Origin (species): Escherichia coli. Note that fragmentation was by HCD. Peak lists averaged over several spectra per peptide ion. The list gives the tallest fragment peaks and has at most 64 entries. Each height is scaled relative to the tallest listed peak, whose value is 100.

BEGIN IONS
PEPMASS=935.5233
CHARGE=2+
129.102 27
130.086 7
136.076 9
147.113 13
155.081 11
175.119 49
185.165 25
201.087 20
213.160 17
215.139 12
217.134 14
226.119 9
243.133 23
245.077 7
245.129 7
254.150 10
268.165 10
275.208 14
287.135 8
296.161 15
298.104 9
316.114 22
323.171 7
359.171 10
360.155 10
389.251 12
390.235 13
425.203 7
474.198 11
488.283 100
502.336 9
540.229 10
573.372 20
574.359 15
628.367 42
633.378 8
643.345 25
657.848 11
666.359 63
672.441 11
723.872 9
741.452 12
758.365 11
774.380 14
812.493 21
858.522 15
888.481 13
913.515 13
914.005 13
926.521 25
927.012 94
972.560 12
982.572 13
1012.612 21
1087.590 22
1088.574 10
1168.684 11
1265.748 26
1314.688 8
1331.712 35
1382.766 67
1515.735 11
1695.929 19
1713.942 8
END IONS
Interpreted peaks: 488.28 (y4), 927.01 (precursor-NH3++), 1382.77 (b14), 175.12 (y1), 926.52 (precursor-H2O++), 1695.93 (b17), 888.48 (y8), 982.57 (b10), 1168.68 (b12), 287.14 (y2-NH3), 1713.94 (y17)
Possible sequences: {"RLGVALATAESVVDAIER": "probable, 90%"}
Mods: none; Molecular formula: C80H140N24O27; Calculated monoisotopic mass: 1869.0320 Da; Backbone bonds with an ion: 5 of 17; From protein: Formate-dependent phosphoribosylglycinamide formyltransferase (purT, P33221); Organism: Escherichia coli